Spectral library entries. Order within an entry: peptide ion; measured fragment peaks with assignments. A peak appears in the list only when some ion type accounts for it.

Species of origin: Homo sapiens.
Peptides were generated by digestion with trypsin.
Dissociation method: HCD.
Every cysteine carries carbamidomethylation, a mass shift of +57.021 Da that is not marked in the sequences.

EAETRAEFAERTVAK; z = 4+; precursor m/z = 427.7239
102.055/56% [a1]
120.081/49% [imm. F]
129.103/78% [y1-H2O]
130.086/57% [y1-NH3]
147.113/100% [y1]
173.092/21% [a2]
183.076/37% [b2-H2O]
200.139/8% [y2-H2O]
201.124/10% [y2-NH3]
218.149/18% [y2]
285.135/6% [b5-H2O^2]
317.218/7% [y3]
387.727/41% [y7^2]
418.264/6% [y4]
460.253/84% [y12^3]
503.266/59% [y13^3]
516.777/6% [y9-H2O^2]
569.267/27% [b5-H2O]
Confidence: 99%